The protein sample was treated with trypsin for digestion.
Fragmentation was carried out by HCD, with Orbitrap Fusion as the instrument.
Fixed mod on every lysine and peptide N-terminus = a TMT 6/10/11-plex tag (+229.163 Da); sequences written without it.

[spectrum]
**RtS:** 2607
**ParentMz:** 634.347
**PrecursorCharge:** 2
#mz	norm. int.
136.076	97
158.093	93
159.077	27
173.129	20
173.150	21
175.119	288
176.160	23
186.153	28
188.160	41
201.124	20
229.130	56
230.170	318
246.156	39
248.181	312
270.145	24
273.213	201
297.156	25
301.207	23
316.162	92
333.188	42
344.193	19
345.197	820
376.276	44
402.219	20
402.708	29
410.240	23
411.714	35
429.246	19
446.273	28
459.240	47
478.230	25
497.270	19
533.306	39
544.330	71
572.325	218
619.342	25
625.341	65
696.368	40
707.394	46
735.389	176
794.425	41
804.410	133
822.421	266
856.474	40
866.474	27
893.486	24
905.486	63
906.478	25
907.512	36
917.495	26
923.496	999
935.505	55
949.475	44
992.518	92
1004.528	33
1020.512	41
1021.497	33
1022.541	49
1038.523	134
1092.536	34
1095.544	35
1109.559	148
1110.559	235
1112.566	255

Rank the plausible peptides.
DGGLYSISAR - 0.99

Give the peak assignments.
m/z 136.076: Imm-Y
m/z 158.093: y1-NH3
m/z 159.077: int SA
m/z 173.129: int SI-CO
m/z 175.119: y1
m/z 201.124: int SI
m/z 229.130: y2-NH3
m/z 230.170: tag ion
m/z 246.156: y2
m/z 316.162: y3-NH3
m/z 333.188: y3
m/z 345.197: b1
m/z 402.219: b2
m/z 429.246: y4-NH3
m/z 446.273: y4
m/z 459.240: b3
m/z 533.306: y5
m/z 544.330: a4
m/z 572.325: b4
m/z 625.341: precursor-H2O++
m/z 696.368: y6
m/z 707.394: a5
m/z 735.389: b5
m/z 794.425: a6
m/z 804.410: b6-H2O
m/z 822.421: b6
m/z 866.474: y8
m/z 905.486: y9-H2O
m/z 906.478: y9-NH3
m/z 907.512: a7
m/z 917.495: b7-H2O
m/z 923.496: y9
m/z 935.505: b7
m/z 1004.528: b8-H2O
m/z 1022.541: b8

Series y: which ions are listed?
y1, y2, y3, y4, y5, y6, y8 and y9.

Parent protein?
Protein Obscurin (Obsc, A8DYP0), residues 3134 to 3143.

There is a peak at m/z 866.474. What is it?
You are looking at y8 at m/z 866.474, which corresponds to the last 8 residues (GLYSISAR), charge 1+.

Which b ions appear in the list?
b1, b2, b3, b4, b5, b6, b7 and b8.